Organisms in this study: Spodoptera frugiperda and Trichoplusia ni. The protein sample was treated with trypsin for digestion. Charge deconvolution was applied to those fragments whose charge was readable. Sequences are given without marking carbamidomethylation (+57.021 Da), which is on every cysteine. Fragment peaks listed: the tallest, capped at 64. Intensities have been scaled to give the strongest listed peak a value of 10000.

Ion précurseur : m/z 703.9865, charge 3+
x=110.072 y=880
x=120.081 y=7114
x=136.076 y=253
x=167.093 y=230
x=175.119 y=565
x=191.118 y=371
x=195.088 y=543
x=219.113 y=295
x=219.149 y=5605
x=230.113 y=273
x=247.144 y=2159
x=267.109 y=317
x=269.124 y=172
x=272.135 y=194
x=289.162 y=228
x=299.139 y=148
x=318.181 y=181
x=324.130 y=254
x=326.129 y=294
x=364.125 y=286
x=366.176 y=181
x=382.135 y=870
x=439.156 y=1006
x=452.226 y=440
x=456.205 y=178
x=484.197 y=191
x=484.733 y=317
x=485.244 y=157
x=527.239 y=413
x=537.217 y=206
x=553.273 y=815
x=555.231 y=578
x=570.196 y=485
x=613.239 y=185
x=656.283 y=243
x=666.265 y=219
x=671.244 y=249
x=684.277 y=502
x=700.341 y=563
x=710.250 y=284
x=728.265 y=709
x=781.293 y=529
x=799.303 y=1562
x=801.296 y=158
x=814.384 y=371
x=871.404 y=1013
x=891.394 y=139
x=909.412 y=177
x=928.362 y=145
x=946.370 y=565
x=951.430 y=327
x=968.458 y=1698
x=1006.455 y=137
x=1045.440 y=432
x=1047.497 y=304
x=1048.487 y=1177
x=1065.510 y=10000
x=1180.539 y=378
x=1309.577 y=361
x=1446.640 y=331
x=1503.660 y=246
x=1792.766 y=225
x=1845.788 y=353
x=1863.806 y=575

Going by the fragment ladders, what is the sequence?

A precursor at m/z 703.9865 with charge 3+ means a neutral mass of 2108.938 Da.

y ladder (C-terminus first), start = water + proton (19.018):
y1 175.119: +156.101 = R
y2 289.162: +114.043 = N
y3 452.226: +163.064 = Y
y4 553.273: +101.047 = T
y5 700.341: +147.068 = F
y6 814.384: +114.043 = N
y7 871.404: +57.020 = G
y8 968.458: +97.054 = P
y9 1065.510: +97.052 = P
y10 1180.539: +115.029 = D
y11 1309.577: +129.038 = E
y12 1446.640: +137.063 = H
y13 1503.660: +57.020 = G
y 1792.766: +289.106 = a stretch of undetermined residues
y 1863.806: +71.040 = A
Between the last y ion and the whole peptide (MH+): 246.14 = a gap that fits F + V (order open)

b series, read from the N-terminus, starting from a proton (1.007):
b2 247.144: +246.137 = a gap that fits F + V (order open)
b3 318.181: +71.037 = A
b 1045.440: +727.259 = a stretch of undetermined residues

Together the steps give <gap 246.137>A<gap 289.106>GHEDPPGNFTYNR, with each open stretch written as its mass.

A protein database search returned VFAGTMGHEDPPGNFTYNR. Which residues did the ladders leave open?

- VF: calculated 246.137, observed 246.137
- GTM: calculated 289.110, observed 289.106
The whole peptide comes to 2108.937 Da, against 2108.938 measured.

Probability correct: 99%
Assignments: 110.072: imm H; 120.081: imm F; 136.076: imm Y; 167.093: int. GH-CO; 175.119: y1; 191.118: int. FA-CO; 195.088: int. GH; 219.113: int. FA; 219.149: a2; 230.113: int. AGT; 247.144: b2; 267.109: int. HE; 269.124: int. PGN; 272.135: y2-NH3; 289.162: y2; 318.181: b3; 324.130: int. GHE; 326.129: int. MGH; 364.125: int. HED-H2O; 366.176: int. PPGN; 382.135: int. HED; 439.156: int. GHED; 452.226: y3; 484.733: y8++; 553.273: y4; 700.341: y5; 814.384: y6; 871.404: y7; 951.430: y8-NH3; 968.458: y8; 1045.440: b10; 1047.497: y9-H2O; 1048.487: y9-NH3; 1065.510: y9; 1180.539: y10; 1309.577: y11; 1446.640: y12; 1503.660: y13; 1792.766: y16; 1845.788: y17-H2O; 1863.806: y17